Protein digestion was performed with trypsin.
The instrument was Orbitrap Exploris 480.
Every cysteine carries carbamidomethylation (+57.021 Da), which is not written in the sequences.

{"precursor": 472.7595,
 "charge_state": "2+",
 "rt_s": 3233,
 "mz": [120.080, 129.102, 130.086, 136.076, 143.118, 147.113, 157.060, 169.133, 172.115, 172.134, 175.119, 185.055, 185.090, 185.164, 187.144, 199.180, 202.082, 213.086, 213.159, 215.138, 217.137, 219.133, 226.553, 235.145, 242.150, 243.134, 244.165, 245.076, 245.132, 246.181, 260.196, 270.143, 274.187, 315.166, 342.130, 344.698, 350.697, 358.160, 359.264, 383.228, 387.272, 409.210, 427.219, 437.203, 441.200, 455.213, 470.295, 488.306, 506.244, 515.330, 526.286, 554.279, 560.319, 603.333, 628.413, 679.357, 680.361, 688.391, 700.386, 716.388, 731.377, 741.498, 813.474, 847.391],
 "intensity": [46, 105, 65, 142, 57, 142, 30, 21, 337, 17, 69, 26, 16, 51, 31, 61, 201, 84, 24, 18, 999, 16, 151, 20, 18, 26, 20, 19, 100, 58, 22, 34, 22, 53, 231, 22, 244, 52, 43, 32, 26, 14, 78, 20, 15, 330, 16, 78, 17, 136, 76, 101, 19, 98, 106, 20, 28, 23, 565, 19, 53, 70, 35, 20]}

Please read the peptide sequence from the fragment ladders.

The precursor at m/z 472.7595, charge 2+, has a neutral mass of 943.504 Da.

Start at 19.018 (water plus a proton) and follow the y series from the C-terminus:
y1 147.113: +128.095 = K
y2 246.181: +99.068 = V
y3 359.264: +113.083 = L/I
y4 488.306: +129.042 = E
y5 603.333: +115.027 = D
y6 700.386: +97.053 = P
y7 813.474: +113.088 = L/I
Delta mass, final y ion to intact peptide (MH+): 131.04 = M

MLPDELVK matches; calculated mass 943.505 Da. The masses do not tell L from I, so that choice is not read from the ladders.

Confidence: 0.99
Ions assigned:
- a2, 217.137
- y6, 700.386
- int(LPDE), 455.213
- y6++, 350.697
- int(PDE), 342.130
- y1, 147.113
- y1-H2O, 129.102
- int(PDELV), 554.279
- b2, 245.132
- y5, 603.333
- int(PD), 213.086
- y4, 488.306
- y1-NH3, 130.086
- y2, 246.181
- int(DEL), 358.160
- int(LV-CO), 185.164
- y3, 359.264
- y7, 813.474
- int(EL), 243.134
- int(LV), 213.159
- int(DE), 245.076
- int(EL-CO), 215.138
- y4-H2O, 470.295
- int(PD-CO), 185.090
Looks chimeric with: SNLIQIVR, charge 2, m/z 471.79; its peaks: y1 175.119, b2 202.082, y2 274.187, b3 315.166, y3 387.272, y4 515.330, y5 628.413, y6 741.498